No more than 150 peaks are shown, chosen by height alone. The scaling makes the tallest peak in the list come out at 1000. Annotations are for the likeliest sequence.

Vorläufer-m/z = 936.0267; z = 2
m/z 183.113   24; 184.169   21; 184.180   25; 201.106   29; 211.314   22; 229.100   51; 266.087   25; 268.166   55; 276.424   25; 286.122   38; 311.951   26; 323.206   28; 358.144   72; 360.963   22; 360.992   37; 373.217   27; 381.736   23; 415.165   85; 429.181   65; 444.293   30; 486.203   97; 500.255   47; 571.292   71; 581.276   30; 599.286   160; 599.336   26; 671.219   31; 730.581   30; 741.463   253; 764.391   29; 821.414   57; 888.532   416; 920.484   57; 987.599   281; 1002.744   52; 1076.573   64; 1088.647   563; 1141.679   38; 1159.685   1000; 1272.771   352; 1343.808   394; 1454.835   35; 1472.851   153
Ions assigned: [(444.29, "y4"), (741.46, "y7"), (888.53, "y8"), (987.60, "y9"), (1088.65, "y10"), (1159.69, "y11"), (1272.77, "y12"), (1343.81, "y13"), (1472.85, "y14"), (268.17, "b3"), (599.29, "b6"), (1141.68, "y11-H2O"), (1454.84, "y14-H2O"), (581.28, "b6-H2O"), (571.29, "a6"), (201.11, "int PM-CO"), (229.10, "int PM"), (286.12, "int GPM"), (358.14, "int PME"), (415.17, "int GPME"), (429.18, "int PMEA")]
ID: IGPMEAIATVFPVTGLVR
How sure: high
Modified residues: none
Mass error: +0.1 ppm
Backbone bonds with an ion: 10 of 17
Source protein: 5'-3' exoribonuclease 1 (XRN1, P22147)
Residues: 861-878

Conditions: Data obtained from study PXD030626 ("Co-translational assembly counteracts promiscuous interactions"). Taxon: Saccharomyces cerevisiae. Sample conditions: material: affinity pull-down eluate. The enzyme used for digestion was trypsin. Source instrument: Orbitrap Fusion Lumos. These are deconvoluted peaks, so an ion of higher charge, the precursor included, can appear at its 1+ m/z.